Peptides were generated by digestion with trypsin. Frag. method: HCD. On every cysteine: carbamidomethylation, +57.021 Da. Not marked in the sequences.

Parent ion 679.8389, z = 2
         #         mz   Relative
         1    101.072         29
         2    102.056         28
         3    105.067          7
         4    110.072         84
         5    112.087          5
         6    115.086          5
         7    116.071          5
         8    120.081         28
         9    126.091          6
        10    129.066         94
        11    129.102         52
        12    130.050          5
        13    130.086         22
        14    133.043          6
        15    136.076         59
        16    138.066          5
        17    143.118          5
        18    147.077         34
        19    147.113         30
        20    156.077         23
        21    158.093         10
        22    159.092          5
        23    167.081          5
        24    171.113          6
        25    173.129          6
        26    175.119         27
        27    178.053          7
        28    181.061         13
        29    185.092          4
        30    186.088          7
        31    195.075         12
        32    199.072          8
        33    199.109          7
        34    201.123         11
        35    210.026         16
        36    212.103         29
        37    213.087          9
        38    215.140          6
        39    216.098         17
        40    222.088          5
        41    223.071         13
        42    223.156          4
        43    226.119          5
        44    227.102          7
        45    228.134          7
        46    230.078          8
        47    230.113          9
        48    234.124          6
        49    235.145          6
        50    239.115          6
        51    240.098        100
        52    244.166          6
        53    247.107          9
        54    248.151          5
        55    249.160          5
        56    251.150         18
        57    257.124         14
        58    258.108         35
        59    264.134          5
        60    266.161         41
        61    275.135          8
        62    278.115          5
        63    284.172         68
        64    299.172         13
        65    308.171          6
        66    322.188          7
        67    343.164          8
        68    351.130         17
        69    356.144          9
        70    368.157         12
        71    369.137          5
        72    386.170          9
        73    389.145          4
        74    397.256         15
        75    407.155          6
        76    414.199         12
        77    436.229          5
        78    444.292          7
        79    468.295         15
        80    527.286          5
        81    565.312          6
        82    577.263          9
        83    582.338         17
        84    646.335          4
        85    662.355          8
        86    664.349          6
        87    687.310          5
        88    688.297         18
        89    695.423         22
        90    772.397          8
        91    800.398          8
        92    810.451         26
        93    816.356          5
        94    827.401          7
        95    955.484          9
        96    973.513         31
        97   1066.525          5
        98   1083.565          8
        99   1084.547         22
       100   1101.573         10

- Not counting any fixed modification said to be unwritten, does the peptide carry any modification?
  Yes, the peptide bears acetylation on the N-terminus.

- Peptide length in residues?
  11 residues.

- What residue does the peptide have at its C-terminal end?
  Lysine, symbol K.

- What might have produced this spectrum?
  [Acetyl]-SQQYDLNALHK
P(correct): 0.99
Could also be: none found

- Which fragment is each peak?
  {"Imm-Q": 101.072, "a1": 102.056, "Imm-H": 110.072, "y1-H2O": 129.102, "b1": 130.050, "y1-NH3": 130.086, "Imm-Y": 136.076, "y1": 147.113, "int. NA-CO": 158.093, "int. NA": 186.088, "int. LH-CO": 223.156, "int. LN": 228.134, "a2": 230.113, "b2-H2O": 240.098, "int. LH": 251.150, "int. QQ": 257.124, "b2": 258.108, "y2-H2O": 266.161, "y2": 284.172, "int. LNA": 299.172, "int. ALH": 322.188, "int. DLN": 343.164, "b3-H2O": 368.157, "b3": 386.170, "y3": 397.256, "int. QYD": 407.155, "int. DLNA": 414.199, "int. NALH": 436.229, "y4": 468.295, "y5-NH3": 565.312, "y5": 582.338, "y6": 695.423, "y7": 810.451, "y8": 973.513, "y9-H2O": 1083.565, "y9-NH3": 1084.547, "y9": 1101.573}